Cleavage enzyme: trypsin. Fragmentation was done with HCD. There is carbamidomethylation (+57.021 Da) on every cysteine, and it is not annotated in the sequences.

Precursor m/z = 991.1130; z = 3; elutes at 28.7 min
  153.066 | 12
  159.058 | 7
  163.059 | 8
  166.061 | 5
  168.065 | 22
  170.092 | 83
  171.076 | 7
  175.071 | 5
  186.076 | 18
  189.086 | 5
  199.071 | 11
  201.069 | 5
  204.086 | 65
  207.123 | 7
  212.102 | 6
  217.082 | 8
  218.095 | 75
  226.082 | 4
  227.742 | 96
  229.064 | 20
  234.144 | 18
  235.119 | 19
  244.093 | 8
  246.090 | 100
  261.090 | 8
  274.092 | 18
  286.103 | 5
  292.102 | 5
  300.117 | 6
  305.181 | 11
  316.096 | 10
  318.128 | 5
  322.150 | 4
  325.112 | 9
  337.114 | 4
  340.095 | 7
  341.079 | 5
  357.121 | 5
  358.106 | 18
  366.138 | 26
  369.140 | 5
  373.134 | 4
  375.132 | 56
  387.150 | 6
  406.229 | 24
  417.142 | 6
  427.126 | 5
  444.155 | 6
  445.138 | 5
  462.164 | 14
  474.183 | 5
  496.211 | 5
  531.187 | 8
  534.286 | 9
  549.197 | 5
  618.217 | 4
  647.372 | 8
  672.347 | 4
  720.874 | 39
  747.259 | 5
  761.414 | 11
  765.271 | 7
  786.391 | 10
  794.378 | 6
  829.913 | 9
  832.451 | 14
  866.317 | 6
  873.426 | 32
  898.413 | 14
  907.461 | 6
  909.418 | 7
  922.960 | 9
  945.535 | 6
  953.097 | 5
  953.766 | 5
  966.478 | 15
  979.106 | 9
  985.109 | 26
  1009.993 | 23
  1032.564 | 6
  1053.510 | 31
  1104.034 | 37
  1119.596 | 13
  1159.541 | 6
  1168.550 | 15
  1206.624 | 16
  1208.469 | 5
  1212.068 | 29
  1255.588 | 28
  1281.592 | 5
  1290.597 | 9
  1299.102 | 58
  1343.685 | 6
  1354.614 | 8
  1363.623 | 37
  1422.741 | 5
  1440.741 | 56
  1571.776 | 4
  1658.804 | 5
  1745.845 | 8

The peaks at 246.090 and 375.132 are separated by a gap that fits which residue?
They sit 129.042 apart, and that matches glutamate (E) (residue mass 129.043).

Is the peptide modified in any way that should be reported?
None to report.

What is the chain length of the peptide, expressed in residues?
The peptide is 29 residues long.

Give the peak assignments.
{"171.08": "internal TS-H2O", "175.07": "internal SS", "189.09": "internal TS", "199.07": "internal ES-H2O", "207.12": "internal PH-CO", "217.08": "internal ES", "218.10": "a2", "229.06": "b2-NH3", "234.14": "y2", "235.12": "internal PH", "246.09": "b2", "261.09": "internal ME", "300.12": "internal SET-H2O", "305.18": "y3", "318.13": "internal SET", "322.15": "internal PHS", "357.12": "b3-H2O", "358.11": "b3-NH3", "375.13": "b3", "406.23": "y4", "444.16": "b4-H2O", "445.14": "b4-NH3", "462.16": "b4", "496.21": "internal PHSSS", "531.19": "b5-H2O", "534.29": "y5", "549.20": "b5", "618.22": "b6-H2O", "647.37": "y6", "672.35": "y13 2+", "720.87": "y14 2+", "747.26": "b7-H2O", "761.41": "y7", "765.27": "b7", "786.39": "y15 2+", "829.91": "y16 2+", "832.45": "y8", "866.32": "b8", "873.43": "y17 2+", "909.42": "y27 3+", "922.96": "y18 2+", "945.54": "y9", "953.10": "y28 3+", "966.48": "y19 2+", "985.11": "parent-H2O 3+", "1009.99": "y20 2+", "1032.56": "y10", "1053.51": "y21 2+", "1104.03": "y22 2+", "1119.60": "y11", "1159.54": "y23-H2O 2+", "1168.55": "y23 2+", "1206.62": "y12", "1208.47": "b12-H2O", "1212.07": "y24 2+", "1255.59": "y25 2+", "1290.60": "y26-NH3 2+", "1299.10": "y26 2+", "1343.69": "y13", "1354.61": "y27-H2O 2+", "1363.62": "y27 2+", "1422.74": "y14-H2O", "1440.74": "y14", "1571.78": "y15", "1658.80": "y16", "1745.85": "y17"}

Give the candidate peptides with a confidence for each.
NMESSSETSSSVSSMPHSSSIANLQTASK
Confidence: 99%
Close rivals: none